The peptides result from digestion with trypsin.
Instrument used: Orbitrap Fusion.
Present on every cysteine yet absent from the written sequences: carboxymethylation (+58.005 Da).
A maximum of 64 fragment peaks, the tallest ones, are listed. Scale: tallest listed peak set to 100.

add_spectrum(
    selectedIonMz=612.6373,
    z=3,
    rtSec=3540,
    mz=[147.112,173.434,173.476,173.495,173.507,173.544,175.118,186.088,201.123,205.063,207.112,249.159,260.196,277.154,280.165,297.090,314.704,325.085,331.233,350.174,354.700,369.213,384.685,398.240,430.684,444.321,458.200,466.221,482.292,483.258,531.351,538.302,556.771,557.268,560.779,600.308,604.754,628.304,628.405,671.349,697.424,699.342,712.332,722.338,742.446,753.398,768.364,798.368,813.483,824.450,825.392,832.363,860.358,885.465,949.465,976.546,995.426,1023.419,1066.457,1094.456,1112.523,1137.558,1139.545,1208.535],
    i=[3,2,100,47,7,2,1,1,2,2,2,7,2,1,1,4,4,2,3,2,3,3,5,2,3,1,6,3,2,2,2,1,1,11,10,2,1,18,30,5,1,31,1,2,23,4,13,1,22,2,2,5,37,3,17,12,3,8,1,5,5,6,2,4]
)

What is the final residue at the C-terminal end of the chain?
Lysine, symbol K.

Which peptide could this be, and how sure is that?
REGDVAACYANPSLALK
Posterior probability: 99%
Could also be: none

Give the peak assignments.
147.112 -> y1, 260.196 -> y2, 331.233 -> y3, 444.321 -> y4, 531.351 -> y5, 628.405 -> y6, 314.704 -> y6 2+, 742.446 -> y7, 813.483 -> y8, 976.546 -> y9, 1137.558 -> y10, 458.200 -> b4, 557.268 -> b5, 628.304 -> b6, 699.342 -> b7, 350.174 -> b7 2+, 860.358 -> b8, 430.684 -> b8 2+, 1023.419 -> b9, 1094.456 -> b10, 604.754 -> b11 2+, 398.240 -> y8-H2O 2+, 600.308 -> a6, 671.349 -> a7, 832.363 -> a8, 995.426 -> a9, 1066.457 -> a10, 186.088 -> internal AN, 201.123 -> internal SL, 297.090 -> internal CY-CO, 325.085 -> internal CY, 369.213 -> internal PSLA

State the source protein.
UDP-glucose 4-epimerase (GALE, A0A4X1VTU2), residues 300 to 316.

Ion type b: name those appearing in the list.
b4, b5, b6, b7, b8, b9, b10 and b11.

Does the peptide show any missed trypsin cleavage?
1; cleavage was missed after R1.

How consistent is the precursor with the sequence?
Referenced to the computed m/z of 612.6367, the error is +0.9 ppm.